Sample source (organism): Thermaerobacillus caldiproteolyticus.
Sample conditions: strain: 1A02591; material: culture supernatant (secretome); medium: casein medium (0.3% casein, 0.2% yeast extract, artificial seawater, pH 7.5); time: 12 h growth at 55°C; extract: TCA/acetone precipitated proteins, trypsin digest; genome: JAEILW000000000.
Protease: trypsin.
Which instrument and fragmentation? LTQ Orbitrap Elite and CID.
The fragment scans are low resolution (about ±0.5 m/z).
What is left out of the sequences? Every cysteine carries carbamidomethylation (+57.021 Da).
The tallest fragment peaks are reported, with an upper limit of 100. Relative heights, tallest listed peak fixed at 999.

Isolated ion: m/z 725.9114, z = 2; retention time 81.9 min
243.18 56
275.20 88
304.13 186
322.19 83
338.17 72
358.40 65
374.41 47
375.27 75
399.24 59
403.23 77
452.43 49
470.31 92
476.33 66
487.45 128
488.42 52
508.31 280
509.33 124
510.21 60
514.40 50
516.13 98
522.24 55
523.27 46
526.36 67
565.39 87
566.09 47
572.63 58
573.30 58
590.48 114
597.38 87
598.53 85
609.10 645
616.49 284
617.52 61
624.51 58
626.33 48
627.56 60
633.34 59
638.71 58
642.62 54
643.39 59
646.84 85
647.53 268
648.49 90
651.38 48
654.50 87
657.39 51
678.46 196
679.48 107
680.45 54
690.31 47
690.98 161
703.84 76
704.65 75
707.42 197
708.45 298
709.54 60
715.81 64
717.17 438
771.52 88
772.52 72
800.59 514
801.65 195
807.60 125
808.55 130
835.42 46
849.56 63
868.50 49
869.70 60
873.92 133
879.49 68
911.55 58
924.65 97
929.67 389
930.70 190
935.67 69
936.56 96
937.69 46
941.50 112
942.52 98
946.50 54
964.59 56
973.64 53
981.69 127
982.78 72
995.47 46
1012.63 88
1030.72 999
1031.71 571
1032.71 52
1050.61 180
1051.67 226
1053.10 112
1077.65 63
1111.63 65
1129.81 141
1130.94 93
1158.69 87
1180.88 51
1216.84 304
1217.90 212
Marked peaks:
275.20 y2 +KK
374.41 y3 +V
487.45 y4 +L
616.49 y5 +E
800.59 y7 +AI
929.67 y8 +E
1030.72 y9 +T
516.13 y9^2+
1129.81 y10 +V
565.39 y10^2+
1216.84 y11 +S
609.10 y11^2+
322.19 b3 +AYS
651.38 b6 +VTE
835.42 b8 +AI
964.59 b9 +E
1077.65 b10 +L
911.55 y8-H2O
304.13 b3-H2O
403.23 b4-H2O
633.34 b6-H2O
946.50 b9-H2O
1158.69 b11-H2O
936.56 a9
717.17 precursor-H2O^2+
488.42 y4 isotope
617.52 y5 isotope
801.65 y7 isotope
930.70 y8 isotope
1031.71 y9 isotope
1130.94 y10 isotope
1217.90 y11 isotope
Shortlist:
* AYSVTEAIELVKK (99%)
Modified residues: none
Molecular formula: C66H111N15O21
Precursor error: +0.2 ppm
Share of listed intensity explained: 51%
Bond coverage: 9 of 12
Protein: Large ribosomal subunit protein uL1 (rplA, A0A7W0C0G8)
Position in protein: 20-32
Protein's organism: Thermaerobacillus caldiproteolyticus